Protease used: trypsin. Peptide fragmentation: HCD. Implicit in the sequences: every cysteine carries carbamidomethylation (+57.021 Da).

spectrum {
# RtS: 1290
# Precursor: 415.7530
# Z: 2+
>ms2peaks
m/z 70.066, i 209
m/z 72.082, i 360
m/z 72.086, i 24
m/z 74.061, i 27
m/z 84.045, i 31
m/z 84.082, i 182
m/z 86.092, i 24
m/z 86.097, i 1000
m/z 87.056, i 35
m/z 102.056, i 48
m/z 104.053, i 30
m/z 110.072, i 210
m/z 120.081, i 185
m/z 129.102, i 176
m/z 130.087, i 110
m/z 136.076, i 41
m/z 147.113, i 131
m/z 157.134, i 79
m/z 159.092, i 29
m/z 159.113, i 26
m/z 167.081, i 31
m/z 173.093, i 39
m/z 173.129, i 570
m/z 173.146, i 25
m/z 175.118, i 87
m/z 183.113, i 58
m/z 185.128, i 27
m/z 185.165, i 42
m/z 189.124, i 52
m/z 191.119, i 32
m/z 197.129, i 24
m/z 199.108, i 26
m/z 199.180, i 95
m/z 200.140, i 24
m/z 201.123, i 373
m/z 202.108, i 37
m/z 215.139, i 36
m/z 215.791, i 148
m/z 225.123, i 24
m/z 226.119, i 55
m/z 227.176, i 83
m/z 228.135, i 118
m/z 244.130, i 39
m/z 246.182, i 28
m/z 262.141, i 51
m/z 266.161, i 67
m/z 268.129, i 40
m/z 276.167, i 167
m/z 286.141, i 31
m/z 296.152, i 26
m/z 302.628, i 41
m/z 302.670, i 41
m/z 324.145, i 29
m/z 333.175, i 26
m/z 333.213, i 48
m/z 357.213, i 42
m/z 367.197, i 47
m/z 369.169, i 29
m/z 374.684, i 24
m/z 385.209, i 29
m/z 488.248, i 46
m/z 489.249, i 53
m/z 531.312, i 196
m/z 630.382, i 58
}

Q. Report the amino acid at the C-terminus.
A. Lysine, symbol K.

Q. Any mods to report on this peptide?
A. No reportable modification.

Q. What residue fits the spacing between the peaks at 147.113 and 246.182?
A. A residue mass of 99.068, that of valine (V), matches the observed gap of 99.069.

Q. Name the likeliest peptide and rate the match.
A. SLVPTSVK
Probability correct: 0.98
Also possible: none found

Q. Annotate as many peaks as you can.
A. 70.066 (immonium P); 72.082 (immonium V); 74.061 (immonium T); 84.082 (immonium K-17); 86.097 (immonium L/I); 129.102 (y1-18); 130.087 (y1-17); 147.113 (y1); 173.129 (a2); 183.113 (b2-18); 197.129 (internal-VP); 199.108 (internal-PT); 201.123 (b2); 246.182 (y2); 266.161 (y5^2); 268.129 (internal-PTS-18); 286.141 (internal-PTS); 333.213 (y3); 385.209 (internal-VPTS); 531.312 (y5); 630.382 (y6)

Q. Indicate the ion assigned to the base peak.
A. Ion immonium L/I is the peak at m/z 86.097: the immonium ion of leucine or isoleucine.

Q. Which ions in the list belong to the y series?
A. y1, y2, y3, y5 and y6.

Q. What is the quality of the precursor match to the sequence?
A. theoretical_mz=415.7527; error=+0.6 ppm.

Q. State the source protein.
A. Vacuolar proton pump subunit E (EmuJ_001118800, A0A068YF61), residues 146 to 153.